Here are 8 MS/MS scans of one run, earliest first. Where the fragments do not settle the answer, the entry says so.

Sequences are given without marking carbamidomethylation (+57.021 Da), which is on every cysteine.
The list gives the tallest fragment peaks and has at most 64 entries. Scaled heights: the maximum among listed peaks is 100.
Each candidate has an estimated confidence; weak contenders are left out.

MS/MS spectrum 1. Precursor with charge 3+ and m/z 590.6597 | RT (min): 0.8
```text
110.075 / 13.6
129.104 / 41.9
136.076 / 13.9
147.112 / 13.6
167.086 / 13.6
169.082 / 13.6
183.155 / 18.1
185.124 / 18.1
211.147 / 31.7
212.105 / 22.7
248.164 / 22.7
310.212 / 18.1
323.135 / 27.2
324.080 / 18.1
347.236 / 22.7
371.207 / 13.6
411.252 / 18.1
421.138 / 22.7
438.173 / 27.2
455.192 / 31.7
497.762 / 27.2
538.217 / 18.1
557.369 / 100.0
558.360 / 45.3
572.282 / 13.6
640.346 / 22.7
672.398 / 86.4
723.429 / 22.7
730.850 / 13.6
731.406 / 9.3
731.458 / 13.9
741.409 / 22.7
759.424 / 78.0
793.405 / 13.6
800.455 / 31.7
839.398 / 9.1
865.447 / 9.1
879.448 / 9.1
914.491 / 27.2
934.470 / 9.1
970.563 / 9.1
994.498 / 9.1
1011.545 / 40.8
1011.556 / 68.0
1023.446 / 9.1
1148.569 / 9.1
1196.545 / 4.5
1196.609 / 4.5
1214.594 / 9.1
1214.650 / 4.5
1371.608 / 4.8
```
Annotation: y1-H2O at 129.104 | y1 at 147.112 | y2 at 248.164 | int PLV at 310.212 | b7-H2O^2 at 371.207 | int PNQD at 455.192 | y9-NH3^2 at 497.762 | y5 at 557.369 | y6 at 672.398 | b7-H2O at 741.409 | b7 at 759.424 | y7 at 800.455 | y8 at 914.491 | y9 at 1011.545 | y11-NH3 at 1196.609
Top hit: KLSVETTPNQDPLVTK
Estimated probability: 0.90
Other contenders: none found
Modified residues: none
Monoisotopic mass: 1768.9571 Da
Precursor error: +0.1 ppm
Cleavages seen: 7 of 15

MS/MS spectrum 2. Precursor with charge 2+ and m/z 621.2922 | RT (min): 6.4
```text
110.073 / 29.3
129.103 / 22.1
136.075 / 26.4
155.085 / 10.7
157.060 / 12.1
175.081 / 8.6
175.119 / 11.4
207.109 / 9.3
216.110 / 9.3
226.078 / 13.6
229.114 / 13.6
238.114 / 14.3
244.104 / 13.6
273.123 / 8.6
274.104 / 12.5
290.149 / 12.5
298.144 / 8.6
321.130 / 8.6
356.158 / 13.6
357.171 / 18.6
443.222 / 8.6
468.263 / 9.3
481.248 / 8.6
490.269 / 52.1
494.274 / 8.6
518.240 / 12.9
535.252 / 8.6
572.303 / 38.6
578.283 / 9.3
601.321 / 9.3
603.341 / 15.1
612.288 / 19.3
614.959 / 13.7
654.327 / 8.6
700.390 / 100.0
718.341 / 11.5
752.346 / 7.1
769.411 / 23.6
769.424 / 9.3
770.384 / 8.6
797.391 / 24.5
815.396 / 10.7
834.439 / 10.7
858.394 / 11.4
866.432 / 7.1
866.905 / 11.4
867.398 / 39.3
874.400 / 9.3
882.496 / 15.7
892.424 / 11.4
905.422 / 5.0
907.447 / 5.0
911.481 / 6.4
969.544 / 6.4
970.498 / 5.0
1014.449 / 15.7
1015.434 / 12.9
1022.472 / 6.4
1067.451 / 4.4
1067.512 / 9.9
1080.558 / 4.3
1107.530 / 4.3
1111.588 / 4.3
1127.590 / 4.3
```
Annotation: b2-H2O at 157.060 | y1 at 175.119 | y2-NH3 at 273.123 | y2 at 290.149 | b4-H2O at 357.171 | y4 at 490.269 | parent-H3PO4^2 at 572.303 | y5 at 603.341 | parent-H2O^2 at 612.288 | y6 at 700.390 | y7-H3PO4 at 769.424 | y7 at 867.398 | y8-H3PO4 at 882.496 | y9-H3PO4 at 969.544 | b10 at 1067.451 | y9 at 1067.512
Top hit: SSSLS[Phospho]PITVDR
Estimated probability: 0.99
Other contenders: none found
Modified residues: phosphorylation on S5
Monoisotopic mass: 1240.5700 Da
Precursor error: -0.2 ppm
Cleavages seen: 7 of 10

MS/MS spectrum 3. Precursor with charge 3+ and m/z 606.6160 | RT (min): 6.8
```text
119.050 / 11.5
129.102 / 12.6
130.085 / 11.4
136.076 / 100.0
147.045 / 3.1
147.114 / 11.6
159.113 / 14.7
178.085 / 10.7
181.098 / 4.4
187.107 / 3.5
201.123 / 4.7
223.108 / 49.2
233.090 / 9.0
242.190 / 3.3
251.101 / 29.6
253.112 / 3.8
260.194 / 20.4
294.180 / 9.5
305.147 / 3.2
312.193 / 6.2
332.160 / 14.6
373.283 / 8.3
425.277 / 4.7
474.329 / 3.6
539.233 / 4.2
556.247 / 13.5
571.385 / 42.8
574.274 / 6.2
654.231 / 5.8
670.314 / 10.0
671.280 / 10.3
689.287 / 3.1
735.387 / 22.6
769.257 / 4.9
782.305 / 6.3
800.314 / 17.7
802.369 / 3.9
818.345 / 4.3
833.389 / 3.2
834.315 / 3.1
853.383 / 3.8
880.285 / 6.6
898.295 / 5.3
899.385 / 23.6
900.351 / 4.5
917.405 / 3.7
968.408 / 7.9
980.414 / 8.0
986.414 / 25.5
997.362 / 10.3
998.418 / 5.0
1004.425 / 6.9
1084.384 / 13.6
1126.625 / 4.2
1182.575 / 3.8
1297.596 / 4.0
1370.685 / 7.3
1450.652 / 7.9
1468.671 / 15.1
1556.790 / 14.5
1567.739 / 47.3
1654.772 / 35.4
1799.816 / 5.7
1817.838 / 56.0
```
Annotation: y1-H2O at 129.102 | y1-NH3 at 130.085 | imm(Y) at 136.076 | y1 at 147.114 | int SV-CO at 159.113 | int SV at 187.107 | a2 at 223.108 | b2-H2O at 233.090 | b2 at 251.101 | y2 at 260.194 | int PTL-H2O at 294.180 | int PTL at 312.193 | b3-H2O at 332.160 | y3 at 373.283 | int PTLL at 425.277 | y4 at 474.329 | y5 at 571.385 | y11^2 at 670.314 | y13-H3PO4^2 at 735.387 | y10-H3PO4 at 1126.625 | y12-H3PO4 at 1370.685 | y12-H2O at 1450.652 | y12 at 1468.671 | y14-H3PO4 at 1556.790 | y13 at 1567.739 | y14 at 1654.772 | parent at 1817.838
Top hit: YSVEDSQRS[Phospho]DPTLLK
Estimated probability: 0.65
Other contenders: YSVEDS[Phospho]QRSDPTLLK, probability 0.30
Localization is not certain.

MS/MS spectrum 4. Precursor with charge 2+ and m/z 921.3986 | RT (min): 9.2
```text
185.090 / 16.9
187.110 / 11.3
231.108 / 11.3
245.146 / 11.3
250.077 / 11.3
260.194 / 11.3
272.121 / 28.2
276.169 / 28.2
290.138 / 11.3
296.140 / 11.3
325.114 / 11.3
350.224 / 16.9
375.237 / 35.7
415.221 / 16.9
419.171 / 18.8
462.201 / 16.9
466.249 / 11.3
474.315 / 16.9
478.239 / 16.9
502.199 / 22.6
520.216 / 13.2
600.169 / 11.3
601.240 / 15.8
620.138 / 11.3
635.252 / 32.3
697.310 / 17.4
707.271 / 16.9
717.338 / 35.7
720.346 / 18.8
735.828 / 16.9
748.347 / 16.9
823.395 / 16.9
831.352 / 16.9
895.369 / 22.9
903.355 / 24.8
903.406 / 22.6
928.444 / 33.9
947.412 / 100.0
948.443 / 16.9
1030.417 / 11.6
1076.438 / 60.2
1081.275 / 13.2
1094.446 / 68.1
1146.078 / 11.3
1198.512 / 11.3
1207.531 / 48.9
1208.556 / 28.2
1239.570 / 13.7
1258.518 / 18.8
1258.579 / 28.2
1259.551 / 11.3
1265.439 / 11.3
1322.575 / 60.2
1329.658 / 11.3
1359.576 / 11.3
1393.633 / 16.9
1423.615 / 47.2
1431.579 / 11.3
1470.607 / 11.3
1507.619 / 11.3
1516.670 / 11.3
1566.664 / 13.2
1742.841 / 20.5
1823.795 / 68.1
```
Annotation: b2-H2O at 185.090 | b3-H2O at 272.121 | y2 at 276.169 | b3 at 290.138 | y3 at 375.237 | b4 at 419.171 | b5 at 520.216 | b6 at 635.252 | y5 at 717.338 | a7 at 720.346 | b7 at 748.347 | b8 at 895.369 | y7 at 947.412 | y8-H2O at 1076.438 | y8 at 1094.446 | y9 at 1207.531 | y10-CH4SO at 1258.579 | y10 at 1322.575 | y11 at 1423.615
Top hit: TTSETDLM[Oxidation]TEY[Phospho]VVTR
Estimated probability: 0.99
Other contenders: none found
Modified residues: oxidation on M8 and phosphorylation on Y11
Monoisotopic mass: 1840.7802 Da
Precursor error: +1.3 ppm
Cleavages seen: 9 of 14

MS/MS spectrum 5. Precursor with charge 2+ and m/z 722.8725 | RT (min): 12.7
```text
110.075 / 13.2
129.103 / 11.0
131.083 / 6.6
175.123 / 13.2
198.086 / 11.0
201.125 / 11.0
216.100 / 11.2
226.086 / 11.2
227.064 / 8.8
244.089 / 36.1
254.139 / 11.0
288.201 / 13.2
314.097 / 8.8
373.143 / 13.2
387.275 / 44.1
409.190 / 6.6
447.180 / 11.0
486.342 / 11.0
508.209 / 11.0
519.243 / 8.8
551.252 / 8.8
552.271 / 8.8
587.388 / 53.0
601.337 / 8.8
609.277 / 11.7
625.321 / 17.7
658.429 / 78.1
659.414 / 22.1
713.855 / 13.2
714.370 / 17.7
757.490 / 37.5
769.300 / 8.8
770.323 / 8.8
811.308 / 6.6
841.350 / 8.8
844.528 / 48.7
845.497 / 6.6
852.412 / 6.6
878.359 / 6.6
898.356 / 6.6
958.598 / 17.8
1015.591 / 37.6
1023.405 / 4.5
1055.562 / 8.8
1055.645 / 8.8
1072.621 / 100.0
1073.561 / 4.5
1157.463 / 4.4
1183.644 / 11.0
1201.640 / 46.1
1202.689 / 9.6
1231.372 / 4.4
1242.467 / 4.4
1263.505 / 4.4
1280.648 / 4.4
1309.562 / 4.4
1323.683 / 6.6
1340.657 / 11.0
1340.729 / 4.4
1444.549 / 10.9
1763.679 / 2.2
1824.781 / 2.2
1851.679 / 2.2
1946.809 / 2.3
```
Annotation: int TV at 201.125 | a2 at 216.100 | b2-H2O at 226.086 | b2-NH3 at 227.064 | b2 at 244.089 | y2 at 288.201 | y3 at 387.275 | y4 at 486.342 | y5 at 587.388 | y12^2 at 601.337 | y6 at 658.429 | parent-H2O^2 at 713.855 | parent-NH3^2 at 714.370 | y7 at 757.490 | b8-H2O at 769.300 | y8 at 844.528 | y10 at 1015.591 | y11 at 1072.621 | y12-H2O at 1183.644 | y12 at 1201.640
Top hit: NEEGGNSVATVVLR
Estimated probability: 0.99
Other contenders: none found
Modified residues: none
Monoisotopic mass: 1443.7318 Da
Precursor error: -0.9 ppm
Cleavages seen: 10 of 13

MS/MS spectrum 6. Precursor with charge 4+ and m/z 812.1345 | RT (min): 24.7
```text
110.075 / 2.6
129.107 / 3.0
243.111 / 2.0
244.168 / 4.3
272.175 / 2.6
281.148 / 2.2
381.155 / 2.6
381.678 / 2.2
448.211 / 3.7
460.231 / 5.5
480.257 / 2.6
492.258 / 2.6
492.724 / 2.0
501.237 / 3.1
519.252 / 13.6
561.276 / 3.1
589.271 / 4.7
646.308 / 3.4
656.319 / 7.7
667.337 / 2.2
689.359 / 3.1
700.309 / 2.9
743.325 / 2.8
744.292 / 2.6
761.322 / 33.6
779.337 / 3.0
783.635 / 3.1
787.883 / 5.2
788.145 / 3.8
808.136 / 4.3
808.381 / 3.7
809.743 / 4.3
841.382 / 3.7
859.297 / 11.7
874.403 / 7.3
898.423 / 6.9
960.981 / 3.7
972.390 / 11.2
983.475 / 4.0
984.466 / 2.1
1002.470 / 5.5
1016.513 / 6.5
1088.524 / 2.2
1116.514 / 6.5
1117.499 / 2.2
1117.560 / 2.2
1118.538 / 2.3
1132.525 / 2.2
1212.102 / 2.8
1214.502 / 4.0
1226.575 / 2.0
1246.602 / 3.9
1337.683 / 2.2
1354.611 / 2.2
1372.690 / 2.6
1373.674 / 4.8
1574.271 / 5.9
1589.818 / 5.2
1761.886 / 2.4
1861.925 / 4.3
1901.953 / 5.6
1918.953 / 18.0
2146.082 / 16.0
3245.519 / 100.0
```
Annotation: int QN at 243.111 | y4 at 448.211 | b4-H3PO4 at 460.231 | int PRPE at 480.257 | y5-H2O at 501.237 | y5 at 519.252 | b5-H3PO4 at 589.271 | y6 at 656.319 | b7-H3PO4 at 761.322 | y8 at 841.382 | b7 at 859.297 | b8-H3PO4 at 874.403 | y9 at 898.423 | b8 at 972.390 | b9-H3PO4 at 1002.470 | y20^2 at 1016.513 | b10-H3PO4 at 1116.514 | b10 at 1214.502 | b24-H3PO4^2 at 1246.602 | y15 at 1589.818 | y18 at 1861.925 | y19-NH3 at 1901.953 | y19 at 1918.953 | y21 at 2146.082 | parent at 3245.519
Top hit: RAYS[Phospho]EGDIQNLGGNTPRPEIVGNAHASGER
Estimated probability: 0.90
Other contenders: none found
Modified residues: phosphorylation on S4
Monoisotopic mass: 3244.5011 Da
Precursor error: +2.4 ppm
Cleavages seen: 12 of 29

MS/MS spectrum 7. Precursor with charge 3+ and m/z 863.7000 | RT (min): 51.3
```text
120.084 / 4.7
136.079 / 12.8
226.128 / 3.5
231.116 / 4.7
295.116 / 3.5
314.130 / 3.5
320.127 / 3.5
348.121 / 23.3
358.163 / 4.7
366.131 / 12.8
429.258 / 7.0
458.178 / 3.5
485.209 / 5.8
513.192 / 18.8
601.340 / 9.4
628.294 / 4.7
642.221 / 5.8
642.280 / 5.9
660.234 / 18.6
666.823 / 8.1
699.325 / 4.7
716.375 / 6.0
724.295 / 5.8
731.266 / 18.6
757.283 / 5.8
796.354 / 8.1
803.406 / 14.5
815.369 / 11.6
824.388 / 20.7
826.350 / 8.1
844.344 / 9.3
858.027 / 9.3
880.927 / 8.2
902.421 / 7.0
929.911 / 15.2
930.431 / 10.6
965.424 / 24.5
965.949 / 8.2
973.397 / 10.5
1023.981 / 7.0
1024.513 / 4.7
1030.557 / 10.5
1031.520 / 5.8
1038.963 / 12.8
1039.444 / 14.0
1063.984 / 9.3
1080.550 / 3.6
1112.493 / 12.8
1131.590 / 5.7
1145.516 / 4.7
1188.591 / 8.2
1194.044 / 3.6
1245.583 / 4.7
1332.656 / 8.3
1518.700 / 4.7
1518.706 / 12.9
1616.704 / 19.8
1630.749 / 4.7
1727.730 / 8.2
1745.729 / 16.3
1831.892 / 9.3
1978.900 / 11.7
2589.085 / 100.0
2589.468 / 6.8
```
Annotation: imm(Y) at 136.079 | b3-H2O at 348.121 | b3 at 366.131 | y4-H3PO4 at 429.258 | int YFM[Oxidation] at 458.178 | b4 at 513.192 | y6-H3PO4 at 601.340 | b5-H2O at 642.221 | b5 at 660.234 | y15-H3PO4^2 at 666.823 | y6 at 699.325 | y7-H3PO4 at 716.375 | b6 at 731.266 | y8-H3PO4 at 803.406 | y18-H3PO4^2 at 824.388 | b7-H2O at 826.350 | b7 at 844.344 | parent-NH3^3 at 858.027 | y19-H3PO4^2 at 880.927 | y19^2 at 929.911 | y20^2 at 965.424 | b8 at 973.397 | y21^2 at 1038.963 | y22^2 at 1112.493 | y12-H3PO4 at 1131.590 | y13-H3PO4 at 1188.591 | y15-H3PO4 at 1332.656 | y17-H3PO4 at 1518.706 | y17 at 1616.704 | y18-H2O at 1727.730 | y18 at 1745.729 | y20-H3PO4 at 1831.892 | y21-H3PO4 at 1978.900 | parent at 2589.085
Top hit: DSYFM[Oxidation]AIEGESGGTGAVSDATGS[Phospho]RK
Estimated probability: 0.95
Other contenders: DSYFM[Oxidation]AIEGESGGTGAVSDAT[Phospho]GSRK, probability 0.05
Localization is not certain.
Modified residues: oxidation on M5 and phosphorylation on S23
Monoisotopic mass: 2588.0738 Da
Precursor error: +1.7 ppm
Cleavages seen: 7 of 24

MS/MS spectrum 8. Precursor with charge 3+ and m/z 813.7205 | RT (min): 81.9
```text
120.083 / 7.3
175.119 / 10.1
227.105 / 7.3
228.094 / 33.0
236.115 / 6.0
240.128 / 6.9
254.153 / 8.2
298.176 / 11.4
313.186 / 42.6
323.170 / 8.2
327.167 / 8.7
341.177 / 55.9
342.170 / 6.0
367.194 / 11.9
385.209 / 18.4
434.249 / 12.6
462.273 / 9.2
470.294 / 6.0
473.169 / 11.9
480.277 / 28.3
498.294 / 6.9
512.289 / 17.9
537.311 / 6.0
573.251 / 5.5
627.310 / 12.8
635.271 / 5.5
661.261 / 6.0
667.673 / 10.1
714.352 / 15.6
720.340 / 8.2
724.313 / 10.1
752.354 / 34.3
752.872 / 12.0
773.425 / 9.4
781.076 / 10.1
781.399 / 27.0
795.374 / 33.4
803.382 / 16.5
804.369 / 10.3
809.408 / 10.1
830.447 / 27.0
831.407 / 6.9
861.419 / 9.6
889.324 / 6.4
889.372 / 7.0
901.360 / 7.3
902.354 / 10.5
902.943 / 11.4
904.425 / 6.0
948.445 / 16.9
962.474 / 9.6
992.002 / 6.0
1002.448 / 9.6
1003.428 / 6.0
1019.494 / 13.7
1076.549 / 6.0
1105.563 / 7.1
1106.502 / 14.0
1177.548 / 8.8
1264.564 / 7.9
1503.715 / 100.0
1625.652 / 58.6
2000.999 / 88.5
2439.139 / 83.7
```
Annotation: imm(F) at 120.083 | y1 at 175.119 | b3-H3PO4 at 228.094 | int SLP at 298.176 | int PAAS at 327.167 | b4-H3PO4 at 341.177 | y4 at 512.289 | b6-H3PO4 at 537.311 | y5 at 627.310 | b6 at 635.271 | y6 at 714.352 | y15^2 at 752.354 | parent-H3PO4^3 at 781.076 | y7 at 861.419 | y18^2 at 902.943 | y8 at 948.445 | y20-H2O^2 at 992.002 | y9-NH3 at 1002.448 | y9 at 1019.494 | y10 at 1106.502 | y11 at 1177.548 | y12 at 1264.564 | y15 at 1503.715 | y20 at 2000.999 | parent at 2439.139
Top hit: S[Phospho]ASLPVTSIPAASASASFSDSLHR
Estimated probability: 0.55
Other contenders: SAS[Phospho]LPVTSIPAASASASFSDSLHR, probability 0.40
Localization is not certain.

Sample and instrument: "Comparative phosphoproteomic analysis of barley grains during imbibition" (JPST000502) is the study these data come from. The study asks how after-ripening, which reduces grain dormancy, changes phosphosignaling in barley embryos during water imbibition. Freshly harvested and after-ripened half-grains were imbibed for 0, 1, 3 and 10 h, and the phosphoproteomes of the dissected embryos were compared. Sample details: organism: Hordeum vulgare; strain: Golden Promise; material: embryo; extract: phosphopeptide enrichment (HAMMOC, titania). Enzyme used for proteolysis: trypsin. MS/MS acquired on TripleTOF 5600.